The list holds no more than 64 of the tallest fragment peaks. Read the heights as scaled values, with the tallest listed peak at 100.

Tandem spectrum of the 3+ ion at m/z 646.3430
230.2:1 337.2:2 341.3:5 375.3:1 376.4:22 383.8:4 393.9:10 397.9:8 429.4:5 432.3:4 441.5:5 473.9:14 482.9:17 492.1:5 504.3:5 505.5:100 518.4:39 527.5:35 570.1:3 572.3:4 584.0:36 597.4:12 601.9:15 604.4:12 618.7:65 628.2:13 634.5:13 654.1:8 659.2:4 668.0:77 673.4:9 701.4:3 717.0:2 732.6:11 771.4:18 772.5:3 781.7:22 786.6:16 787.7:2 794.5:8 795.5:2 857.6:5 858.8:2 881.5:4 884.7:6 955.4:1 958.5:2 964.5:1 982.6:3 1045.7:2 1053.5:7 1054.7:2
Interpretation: (tmt)-HEQGLSTALS(ph)VEK(tmt)
Match probability: 99%
Not ruled out: none
Mods: a TMT 6/10/11-plex tag on the N-terminus, phosphorylation on S10 and a TMT 6/10/11-plex tag on K13 | Calculated monoisotopic mass: 1936.0073 Da | Precursor error: -0.0 ppm | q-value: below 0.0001 | Source protein: Splicing factor 45 (RBM17, Q96I25) | Protein positions: 257-269 | Order taken from the database: H1-G4
Annotated peaks: y1 (376.4), y2 (505.5), y3 (604.4), y4 (771.4), y5 (884.7), y8²⁺ (572.3), b4²⁺ (341.3), b5 (794.5), b5²⁺ (397.9), b6 (881.5), b6²⁺ (441.5), b7 (982.6), b7²⁺ (492.1), b8 (1053.5), b8²⁺ (527.5), b9²⁺ (584.0), b12²⁺ (781.7), y4-H3PO4 (673.4), y4-H3PO4²⁺ (337.2), y5-H3PO4²⁺ (393.9), y6-H3PO4 (857.6), y6-H3PO4²⁺ (429.4), y8-H3PO4 (1045.7), b6-H2O²⁺ (432.3), b7-H2O²⁺ (482.9), b8-H2O²⁺ (518.4), b10-H3PO4²⁺ (618.7), b12-H3PO4²⁺ (732.6), y4 13C (772.5), b5 13C (795.5), b8 13C (1054.7)

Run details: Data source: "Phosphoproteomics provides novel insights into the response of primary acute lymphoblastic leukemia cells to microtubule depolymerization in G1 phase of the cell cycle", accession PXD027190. Species of origin: Homo sapiens. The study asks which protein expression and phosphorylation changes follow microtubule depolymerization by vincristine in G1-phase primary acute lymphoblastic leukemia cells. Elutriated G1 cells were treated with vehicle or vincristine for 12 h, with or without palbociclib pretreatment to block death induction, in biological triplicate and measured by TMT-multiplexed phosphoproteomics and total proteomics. Experimental condition: strain: ALL-5 primary acute lymphoblastic leukemia cells; material: cells (G1 phase, elutriated); health: acute lymphoblastic leukemia; medium: Iscove's Modified Dulbecco's Medium with supplements; extract: phosphopeptide enriched (TiO2 and Fe-NTA). Digested with trypsin. Instrument = Orbitrap Fusion Lumos. Fragment tolerance: 0.5 m/z.